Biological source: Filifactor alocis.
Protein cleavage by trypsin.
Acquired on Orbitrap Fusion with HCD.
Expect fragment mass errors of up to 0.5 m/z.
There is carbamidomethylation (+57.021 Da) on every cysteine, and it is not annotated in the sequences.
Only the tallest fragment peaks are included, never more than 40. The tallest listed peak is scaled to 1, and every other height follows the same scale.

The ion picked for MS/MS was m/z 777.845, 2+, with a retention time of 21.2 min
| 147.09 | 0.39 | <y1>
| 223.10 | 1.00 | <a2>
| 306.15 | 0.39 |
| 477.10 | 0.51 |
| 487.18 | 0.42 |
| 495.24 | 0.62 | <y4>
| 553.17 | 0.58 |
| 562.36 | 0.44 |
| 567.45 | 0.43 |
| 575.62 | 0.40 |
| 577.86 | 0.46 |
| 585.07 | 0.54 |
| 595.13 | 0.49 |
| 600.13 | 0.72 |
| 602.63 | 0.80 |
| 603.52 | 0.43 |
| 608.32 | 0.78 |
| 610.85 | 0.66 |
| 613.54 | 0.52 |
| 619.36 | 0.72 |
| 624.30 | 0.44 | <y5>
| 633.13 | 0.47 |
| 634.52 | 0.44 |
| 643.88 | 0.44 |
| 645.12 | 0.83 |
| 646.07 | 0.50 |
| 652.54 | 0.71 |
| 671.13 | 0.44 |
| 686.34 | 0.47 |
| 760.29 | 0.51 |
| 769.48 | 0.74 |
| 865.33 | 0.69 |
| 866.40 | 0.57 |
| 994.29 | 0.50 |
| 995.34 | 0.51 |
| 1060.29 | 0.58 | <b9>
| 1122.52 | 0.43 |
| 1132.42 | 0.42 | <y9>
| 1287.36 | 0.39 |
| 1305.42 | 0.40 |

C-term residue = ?
Lysine, written K.

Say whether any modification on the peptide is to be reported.
Negative.

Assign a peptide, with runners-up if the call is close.
SYTAENHQEYNAK
P(correct): 0.98

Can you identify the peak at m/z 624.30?
The peak at m/z 624.30 belongs to y5, i.e. the last 5 residues (EYNAK), charge 1+.

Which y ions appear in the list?
y1, y4, y5 and y9.

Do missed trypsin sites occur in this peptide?
It has none.

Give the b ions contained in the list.
b9.